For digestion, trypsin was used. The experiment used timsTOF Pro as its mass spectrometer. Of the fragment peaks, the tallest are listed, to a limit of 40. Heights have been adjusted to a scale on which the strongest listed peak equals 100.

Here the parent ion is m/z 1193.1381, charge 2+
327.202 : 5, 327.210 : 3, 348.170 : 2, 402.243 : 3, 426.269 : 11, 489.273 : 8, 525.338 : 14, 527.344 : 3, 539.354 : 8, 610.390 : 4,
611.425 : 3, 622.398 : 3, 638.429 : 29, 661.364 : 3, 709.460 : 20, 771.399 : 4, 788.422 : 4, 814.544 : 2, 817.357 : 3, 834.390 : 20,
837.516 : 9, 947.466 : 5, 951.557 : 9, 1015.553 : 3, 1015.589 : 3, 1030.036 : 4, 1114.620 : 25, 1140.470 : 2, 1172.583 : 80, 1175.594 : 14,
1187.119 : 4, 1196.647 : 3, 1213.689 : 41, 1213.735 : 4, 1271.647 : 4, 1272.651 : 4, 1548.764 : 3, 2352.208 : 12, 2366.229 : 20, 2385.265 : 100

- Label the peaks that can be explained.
  * 402.243 = y3 +NLR
* 489.273 = y4 +S
* 834.390 = y7 +GC(cam)Q
* 947.466 = y8 +L
* 1172.583 = y10 +PQ
* 1271.647 = y11 +V
* 1548.764 = y13 +NY
* 1030.036 = y18^2+
* 327.202 = b3 +VQV
* 426.269 = b4 +V
* 525.338 = b5 +V
* 638.429 = b6 +L
* 709.460 = b7 +A
* 837.516 = b8 +Q
* 951.557 = b9 +N
* 1114.620 = b10 +Y
* 1213.689 = b11 +V
* 817.357 = y7-NH3
* 2385.265 = prec
* 1272.651 = y11 isotope

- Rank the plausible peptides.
  VQVVVLAQNYVPQLGC(cam)QSNLR (confidence 99%)

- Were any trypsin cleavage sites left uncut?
  The peptide contains none.

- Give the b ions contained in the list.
  b3, b4, b5, b6, b7, b8, b9, b10 and b11.